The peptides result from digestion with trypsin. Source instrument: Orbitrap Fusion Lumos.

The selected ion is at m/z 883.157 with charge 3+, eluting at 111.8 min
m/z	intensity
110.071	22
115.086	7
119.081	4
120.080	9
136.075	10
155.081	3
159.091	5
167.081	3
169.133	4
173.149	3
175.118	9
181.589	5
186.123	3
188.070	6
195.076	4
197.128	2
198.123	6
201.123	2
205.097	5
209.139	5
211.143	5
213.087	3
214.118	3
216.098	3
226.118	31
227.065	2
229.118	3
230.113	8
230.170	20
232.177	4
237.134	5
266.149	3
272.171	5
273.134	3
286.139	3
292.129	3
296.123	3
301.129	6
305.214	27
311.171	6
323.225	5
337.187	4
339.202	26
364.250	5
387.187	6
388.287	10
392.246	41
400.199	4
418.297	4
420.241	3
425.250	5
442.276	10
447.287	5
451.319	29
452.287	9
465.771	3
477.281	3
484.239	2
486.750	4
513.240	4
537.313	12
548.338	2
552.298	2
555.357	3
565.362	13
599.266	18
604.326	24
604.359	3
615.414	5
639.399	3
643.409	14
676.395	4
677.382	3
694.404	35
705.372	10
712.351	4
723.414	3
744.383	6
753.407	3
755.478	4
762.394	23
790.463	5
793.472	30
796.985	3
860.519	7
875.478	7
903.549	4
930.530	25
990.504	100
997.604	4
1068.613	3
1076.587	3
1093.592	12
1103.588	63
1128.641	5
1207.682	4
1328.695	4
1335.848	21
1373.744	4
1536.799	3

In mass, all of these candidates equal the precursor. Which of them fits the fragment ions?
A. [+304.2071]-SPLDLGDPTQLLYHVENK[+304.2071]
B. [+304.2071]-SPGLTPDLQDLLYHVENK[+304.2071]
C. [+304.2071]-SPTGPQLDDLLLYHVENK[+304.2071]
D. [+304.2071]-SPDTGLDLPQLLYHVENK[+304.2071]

D, sequence [+304.2071]-SPDTGLDLPQLLYHVENK[+304.2071].

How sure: firm
Fragment ions: 990.504 [b(7)+]; 1103.588 [b(8)+]; 392.246 [b(1)+]; 694.404 [y(3)+]; 226.118 [internal PQ]; 793.472 [y(4)+]; 451.319 [y(1)+]; 305.214 [intact tag]; 339.202 [internal LPQ]; 930.530 [y(5)+]; 604.326 [b(3)+]; 762.394 [b(5)+]; 110.071 [immonium H]; 599.266 [internal PDTGLD]; 565.362 [y(2)+]; 1093.592 [y(6)+]; 705.372 [b(4)+]; 136.075 [immonium Y]; 452.287 [internal LPQL]; 875.478 [b(6)+]; 744.383 [b(5)-H2O+]; 387.187 [internal DTGL]; 301.129 [internal YH]; 198.123 [internal PQ-CO]; 209.139 [internal HV-CO]; 211.143 [internal LP]; 364.250 [a(1)+]; 237.134 [internal HV]; 1328.695 [b(10)+]; 676.395 [y(3)-H2O+]; 400.199 [internal YHV]; 273.134 [internal YH-CO]; 286.139 [internal GLD]; 213.087 [internal PD]; 229.118 [internal LD]; 465.771 [y(5)++]; 677.382 [y(3)-NH3+]; 484.239 [internal PDTGL]; 548.338 [y(2)-NH3+]; 201.123 [internal LD-CO]